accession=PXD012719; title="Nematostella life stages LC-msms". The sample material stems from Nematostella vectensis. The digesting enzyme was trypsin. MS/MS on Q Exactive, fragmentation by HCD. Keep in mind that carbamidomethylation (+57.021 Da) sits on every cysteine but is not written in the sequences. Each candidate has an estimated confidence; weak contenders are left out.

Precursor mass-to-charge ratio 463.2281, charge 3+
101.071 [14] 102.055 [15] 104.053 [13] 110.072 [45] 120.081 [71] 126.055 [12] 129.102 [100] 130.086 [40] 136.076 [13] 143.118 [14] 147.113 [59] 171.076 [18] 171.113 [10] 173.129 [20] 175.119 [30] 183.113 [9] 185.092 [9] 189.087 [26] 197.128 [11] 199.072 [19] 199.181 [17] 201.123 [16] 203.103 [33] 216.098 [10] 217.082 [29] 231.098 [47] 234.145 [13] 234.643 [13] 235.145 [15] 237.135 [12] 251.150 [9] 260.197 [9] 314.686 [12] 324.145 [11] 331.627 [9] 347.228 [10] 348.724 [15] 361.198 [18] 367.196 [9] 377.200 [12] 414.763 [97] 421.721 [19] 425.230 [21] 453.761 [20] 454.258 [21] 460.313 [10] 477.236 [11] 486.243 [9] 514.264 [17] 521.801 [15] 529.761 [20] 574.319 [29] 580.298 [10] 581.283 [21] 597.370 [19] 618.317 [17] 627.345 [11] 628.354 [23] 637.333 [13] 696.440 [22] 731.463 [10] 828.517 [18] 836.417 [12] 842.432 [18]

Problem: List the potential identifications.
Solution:
- ESLSESQLHTEK, probability 0.99

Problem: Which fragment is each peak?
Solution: 101.071 imm Q; 102.055 a1; 110.072 imm H; 129.102 y1-H2O; 130.086 y1-NH3; 147.113 y1; 189.087 a2; 199.072 b2-H2O; 217.082 b2; 377.200 y3; 421.721 y7²⁺; 477.236 y8-H2O²⁺; 486.243 y8²⁺; 514.264 y4; 529.761 y9²⁺; 627.345 y5; 842.432 y7

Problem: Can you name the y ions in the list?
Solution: y1, y3, y4, y5, y7, y8 and y9.

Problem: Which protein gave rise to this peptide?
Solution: FK506-binding protein 15-like domain-containing protein (NEMVEDRAFT_v1g245849, A7SKD8), residues 52 to 63 (shared; other genes: 1).

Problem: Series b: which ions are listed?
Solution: b2.